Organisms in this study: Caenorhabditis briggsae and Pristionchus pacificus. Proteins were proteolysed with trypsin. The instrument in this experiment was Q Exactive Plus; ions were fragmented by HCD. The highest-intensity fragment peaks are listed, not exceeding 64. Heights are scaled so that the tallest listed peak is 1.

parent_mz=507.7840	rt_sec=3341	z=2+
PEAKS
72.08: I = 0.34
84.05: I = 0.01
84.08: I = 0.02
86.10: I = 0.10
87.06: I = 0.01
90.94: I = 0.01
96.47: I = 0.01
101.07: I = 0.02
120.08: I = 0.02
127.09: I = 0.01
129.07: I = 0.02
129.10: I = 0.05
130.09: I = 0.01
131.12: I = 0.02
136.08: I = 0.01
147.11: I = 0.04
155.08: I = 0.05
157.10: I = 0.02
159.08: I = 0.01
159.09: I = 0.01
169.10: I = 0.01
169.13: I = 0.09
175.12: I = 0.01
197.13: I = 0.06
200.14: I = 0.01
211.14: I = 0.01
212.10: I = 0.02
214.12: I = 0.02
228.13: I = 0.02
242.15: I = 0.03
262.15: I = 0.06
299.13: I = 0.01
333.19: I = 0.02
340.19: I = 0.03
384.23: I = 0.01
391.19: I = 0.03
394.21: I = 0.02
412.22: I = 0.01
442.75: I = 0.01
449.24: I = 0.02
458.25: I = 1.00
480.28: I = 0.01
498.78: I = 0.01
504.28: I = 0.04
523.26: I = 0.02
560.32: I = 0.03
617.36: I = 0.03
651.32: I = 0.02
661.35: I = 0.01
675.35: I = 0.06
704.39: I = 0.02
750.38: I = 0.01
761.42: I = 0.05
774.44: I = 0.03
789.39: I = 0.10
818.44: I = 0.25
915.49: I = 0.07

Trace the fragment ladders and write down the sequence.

The precursor at m/z 507.7840 with charge 2+ has a neutral mass of 1013.553 Da.

y series read C-terminus first; origin at water plus a proton (19.018):
y1 175.12: +156.10 = R
y2 262.15: +87.03 = S
y3 391.19: +129.04 = E
y4 504.28: +113.09 = L/I
y5 617.36: +113.08 = L/I
y6 704.39: +87.03 = S
y7 761.42: +57.03 = G
y8 818.44: +57.02 = G
y9 915.49: +97.05 = P
What is left from the last y ion to MH+: 99.07 = V

We match the spectrum to VPGGSLLESR, calculated mass 1013.551 Da. These steps cannot tell L from I.

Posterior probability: 99%
Fragment matches: 458.25 [y9^2+], 72.08 [imm V], 818.44 [y8], 86.10 [imm L/I], 169.13 [a2], 915.49 [y9], 197.13 [b2], 262.15 [y2], 761.42 [y7], 155.08 [int PG], 504.28 [y4], 617.36 [y5], 391.19 [y3], 212.10 [int PGG], 449.24 [y9-18^2+], 704.39 [y6], 175.12 [y1], 299.13 [int PGGS], 412.22 [int PGGSL], 127.09 [int PG-28], 84.05 [imm E-18], 498.78 [precursor-18^2+]